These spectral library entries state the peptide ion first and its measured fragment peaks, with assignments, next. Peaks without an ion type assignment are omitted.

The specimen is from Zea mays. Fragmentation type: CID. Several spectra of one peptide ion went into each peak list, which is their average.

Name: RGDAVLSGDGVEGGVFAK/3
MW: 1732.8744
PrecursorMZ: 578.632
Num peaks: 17
365.211 8 y3
400.194 31 b4
471.266 52 a5
499.257 85 b5
584.351 12 a6
612.337 70 b6
613.331 23 b6 isotope
681.355 5 b7-H2O
699.370 31 b7
707.361 100 y7
756.386 23 b8
863.463 24 y9
864.453 14 y9 isotope
928.439 63 b10
1009.476 14 b11-H2O
1027.507 14 b11
1035.503 17 y11
Confidence: very high